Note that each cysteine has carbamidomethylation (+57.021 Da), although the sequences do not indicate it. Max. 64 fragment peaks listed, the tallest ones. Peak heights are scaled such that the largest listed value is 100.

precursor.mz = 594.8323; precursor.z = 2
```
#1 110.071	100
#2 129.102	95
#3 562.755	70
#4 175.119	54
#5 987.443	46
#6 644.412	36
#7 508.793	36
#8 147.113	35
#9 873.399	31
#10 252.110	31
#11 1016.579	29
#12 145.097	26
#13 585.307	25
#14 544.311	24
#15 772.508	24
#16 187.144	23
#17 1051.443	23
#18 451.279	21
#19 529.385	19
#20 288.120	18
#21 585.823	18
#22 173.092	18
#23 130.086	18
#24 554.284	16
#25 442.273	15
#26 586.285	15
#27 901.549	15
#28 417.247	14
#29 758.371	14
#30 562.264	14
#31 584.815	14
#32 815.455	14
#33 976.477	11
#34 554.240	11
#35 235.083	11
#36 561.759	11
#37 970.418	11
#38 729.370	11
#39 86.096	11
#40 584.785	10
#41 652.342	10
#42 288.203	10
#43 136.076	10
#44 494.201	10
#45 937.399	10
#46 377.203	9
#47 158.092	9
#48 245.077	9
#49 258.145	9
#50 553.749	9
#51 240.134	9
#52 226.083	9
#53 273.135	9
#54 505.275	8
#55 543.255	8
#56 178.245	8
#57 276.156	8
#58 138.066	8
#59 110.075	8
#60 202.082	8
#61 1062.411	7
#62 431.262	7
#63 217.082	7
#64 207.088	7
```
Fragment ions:
| m/z | ion |
|---|---|
| 175.12 | y1+ |
| 644.41 | y5+ |
| 508.79 | y8++ |
| 1016.58 | y8+ |
| 145.10 | a2+ |
| 544.31 | y9++ |
| 772.51 | y6+ |
| 451.28 | y7++ |
| 529.39 | y4+ |
| 288.12 | b3+ |
| 173.09 | b2+ |
| 442.27 | y7-H2O++ |
| 901.55 | y7+ |
| 86.10 | immonium L/I |
| 288.20 | y2+ |
| 158.09 | y1-NH3+ |
| 273.14 | b5++ |
Proposed peptide: TADEKDIKLR
Reliability: 99%
Molecular formula: C50H89N15O18
Theoretical neutral mass: 1187.6510 Da
Precursor mass error: -0.8 ppm
Intensity explained: 30%
Bonds covered: 8 of 9
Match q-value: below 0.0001
Order not fixed by the main ion series: I7-K8

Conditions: Species of origin: Prevotella intermedia ATCC 25611 = DSM 20706. Sample conditions: strain: ATCC 25611; medium: brain-heart infusion and tryptic soy broth with hemin, vitamin K and cysteine; time: 24 h growth. Proteins were proteolysed with trypsin. The instrument used was Orbitrap Fusion Lumos.